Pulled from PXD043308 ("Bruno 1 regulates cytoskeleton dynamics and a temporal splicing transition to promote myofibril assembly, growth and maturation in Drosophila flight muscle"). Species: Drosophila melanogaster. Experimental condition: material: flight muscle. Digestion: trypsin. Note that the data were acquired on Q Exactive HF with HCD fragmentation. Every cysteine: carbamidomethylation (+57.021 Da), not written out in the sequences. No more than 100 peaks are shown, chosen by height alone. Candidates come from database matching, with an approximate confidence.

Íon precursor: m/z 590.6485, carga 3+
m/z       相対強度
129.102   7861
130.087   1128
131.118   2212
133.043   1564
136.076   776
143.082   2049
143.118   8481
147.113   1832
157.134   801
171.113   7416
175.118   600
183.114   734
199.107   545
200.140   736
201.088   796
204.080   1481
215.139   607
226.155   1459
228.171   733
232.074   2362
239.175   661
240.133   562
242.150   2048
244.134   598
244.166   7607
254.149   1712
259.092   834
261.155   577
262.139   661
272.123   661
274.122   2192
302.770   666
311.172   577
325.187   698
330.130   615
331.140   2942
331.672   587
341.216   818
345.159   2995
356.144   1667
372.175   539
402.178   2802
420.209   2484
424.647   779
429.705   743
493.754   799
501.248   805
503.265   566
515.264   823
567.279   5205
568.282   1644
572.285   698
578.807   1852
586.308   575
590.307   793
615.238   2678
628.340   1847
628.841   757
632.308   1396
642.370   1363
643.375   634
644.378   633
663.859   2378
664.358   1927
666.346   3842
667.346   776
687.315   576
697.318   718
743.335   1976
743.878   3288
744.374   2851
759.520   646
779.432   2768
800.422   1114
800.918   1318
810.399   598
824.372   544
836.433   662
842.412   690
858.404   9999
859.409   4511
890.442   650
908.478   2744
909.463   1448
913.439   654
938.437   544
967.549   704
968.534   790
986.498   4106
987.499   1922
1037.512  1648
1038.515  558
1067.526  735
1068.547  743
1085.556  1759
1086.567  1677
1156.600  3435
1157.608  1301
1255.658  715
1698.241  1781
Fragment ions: 147.113 = y1 +K, 244.166 = y2 +P, 503.265 = y4 +MQ, 632.308 = y5 +E, 858.404 = y7 +PE, 429.705 = y7^2, 986.498 = y8 +K, 493.754 = y8^2, 1156.600 = y10 +AV, 578.807 = y10^2, 628.340 = y11^2 +V, 663.859 = y12^2 +A, 743.878 = y13^2 +C, 800.422 = y14^2 +L, 171.113 = b2 +VA, 515.264 = b5 +LCA, 129.102 = y1-H2O, 130.087 = y1-NH3, 226.155 = y2-H2O, 743.335 = y6-H2O, 372.175 = y6-H2O^2, 1068.547 = y9-NH3, 143.118 = a2, 204.080 = internal CA-CO, 228.171 = internal VK, 232.074 = internal CA, 242.150 = internal AVA, 259.092 = internal EE, 274.122 = internal LC, 341.216 = internal AVAV, 345.159 = internal ALC, 356.144 = internal PEE, 133.043 = Imm-C(cam), 628.841 = y11^2 isotope, 664.358 = y12^2 isotope, 744.374 = y13^2 isotope, 800.918 = y14^2 isotope, 859.409 = y7 isotope, 987.499 = y8 isotope, 1157.608 = y10 isotope
Proposed sequence: VALCAVAVKPEEMQPK
Probability: 0.99
Modified residues: only the fixed ones | Chemical formula: C77H132N20O23S2 | Matched intensity: 59% | Species: Drosophila melanogaster | Order not shown by the fragments: V1-A2, A7-V8, P10-E11, M13-Q14